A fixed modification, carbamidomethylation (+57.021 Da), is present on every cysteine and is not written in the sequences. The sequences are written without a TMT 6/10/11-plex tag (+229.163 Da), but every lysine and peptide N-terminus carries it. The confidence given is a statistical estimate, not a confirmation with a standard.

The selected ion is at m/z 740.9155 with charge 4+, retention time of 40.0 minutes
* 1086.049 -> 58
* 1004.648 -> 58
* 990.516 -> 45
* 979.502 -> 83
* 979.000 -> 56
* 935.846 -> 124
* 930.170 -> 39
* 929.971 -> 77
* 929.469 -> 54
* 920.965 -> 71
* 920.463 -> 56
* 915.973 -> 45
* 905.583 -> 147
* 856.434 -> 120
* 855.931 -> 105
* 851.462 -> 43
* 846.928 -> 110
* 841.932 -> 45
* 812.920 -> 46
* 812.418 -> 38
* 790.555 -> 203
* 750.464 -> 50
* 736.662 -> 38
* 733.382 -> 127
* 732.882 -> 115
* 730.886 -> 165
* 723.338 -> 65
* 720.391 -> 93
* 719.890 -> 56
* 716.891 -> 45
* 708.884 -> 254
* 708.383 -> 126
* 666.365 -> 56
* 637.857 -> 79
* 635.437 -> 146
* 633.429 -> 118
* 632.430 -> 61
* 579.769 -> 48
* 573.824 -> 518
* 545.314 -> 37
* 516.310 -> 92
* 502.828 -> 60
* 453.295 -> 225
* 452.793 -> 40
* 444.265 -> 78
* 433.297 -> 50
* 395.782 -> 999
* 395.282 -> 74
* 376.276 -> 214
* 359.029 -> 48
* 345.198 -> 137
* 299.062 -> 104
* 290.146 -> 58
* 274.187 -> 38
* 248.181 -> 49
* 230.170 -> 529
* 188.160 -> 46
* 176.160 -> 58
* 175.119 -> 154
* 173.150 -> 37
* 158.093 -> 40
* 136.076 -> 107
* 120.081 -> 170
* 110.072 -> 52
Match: DVTKEDQGEYSFVVDGKK, 99%
Formula: C121[13C]16H218N26[15N]4O41
Monoisotopic mass: 2959.6314 Da
Explained intensity: 66%
Bonds covered: 15 of 17
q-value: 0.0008
Protein match: Titin (Ttn, A2ASS6)
Protein positions: 2333-2350
Annotation: 120.081 immonium F | 136.076 immonium Y | 230.170 intact tag | 345.198 b1 | 376.276 y1 | 395.782 y3^2 | 444.265 b2 | 453.295 y4^2 | 502.828 y5^2 | 516.310 b5^2 | 545.314 b3 | 573.824 b6^2 | 637.857 b7^2 | 666.365 b8^2 | 730.886 b9^2 | 736.662 parent-17^4 | 790.555 y3 | 812.418 b10^2 | 812.920 b10^2 isotope | 846.928 b11-18^2 | 855.931 b11^2 | 856.434 b11^2 isotope | 905.583 y4 | 920.463 b12-18^2 | 920.965 b12-18^2 isotope | 929.469 b12^2 | 929.971 b12^2 isotope | 979.000 b13^2 | 979.502 b13^2 isotope | 1004.648 y5 | 1086.049 b15^2

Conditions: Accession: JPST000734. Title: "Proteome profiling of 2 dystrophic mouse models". Species of origin: Mus musculus. The sample: strain: C57BL/6 background; material: tibialis anterior muscle; health: mixed: healthy and Duchenne muscular dystrophy models; multiplexed genotypes: wild type, mdx, mdx52 (3 mice each); fraction: IEF fraction 14. Digestion was done with trypsin. Acquired on Q Exactive with HCD.